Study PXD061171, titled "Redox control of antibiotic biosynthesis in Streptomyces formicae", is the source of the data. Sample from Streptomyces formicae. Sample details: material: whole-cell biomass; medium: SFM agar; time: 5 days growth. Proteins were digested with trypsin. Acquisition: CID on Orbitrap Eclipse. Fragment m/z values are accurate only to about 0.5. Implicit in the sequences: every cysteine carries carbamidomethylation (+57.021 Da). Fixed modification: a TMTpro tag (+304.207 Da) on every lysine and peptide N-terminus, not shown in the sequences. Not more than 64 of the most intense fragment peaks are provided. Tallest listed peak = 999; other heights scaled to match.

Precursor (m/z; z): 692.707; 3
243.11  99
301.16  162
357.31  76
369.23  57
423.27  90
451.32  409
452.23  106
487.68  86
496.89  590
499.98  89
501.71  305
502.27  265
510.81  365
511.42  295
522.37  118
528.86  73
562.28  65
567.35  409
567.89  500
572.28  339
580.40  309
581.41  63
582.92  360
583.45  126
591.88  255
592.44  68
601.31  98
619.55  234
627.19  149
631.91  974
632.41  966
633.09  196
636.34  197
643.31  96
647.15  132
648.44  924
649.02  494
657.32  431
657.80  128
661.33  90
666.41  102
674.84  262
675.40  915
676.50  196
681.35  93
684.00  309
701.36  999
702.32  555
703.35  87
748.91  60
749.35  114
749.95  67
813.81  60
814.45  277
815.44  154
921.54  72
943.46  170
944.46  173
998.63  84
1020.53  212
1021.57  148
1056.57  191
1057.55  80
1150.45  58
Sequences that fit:
1. TWLDTVLELPWNER, probability 0.90
PTMs: only the fixed ones
Formula: C90[13C]7H147N21[15N]2O27
Monoisotopic mass: 2075.1012 Da
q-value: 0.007
Source protein: Lon protease (lon, A0A291QFG1)
Ion assignments:
528.86: y8(2+)
567.35: b7(2+)
592.44: b2
631.91: b8(2+)
701.36: y5
702.32: y5+i
814.45: y6
815.44: y6+i
921.54: b5
943.46: y7
1020.53: b6
1021.57: b6+i
1056.57: y8
1057.55: y8+i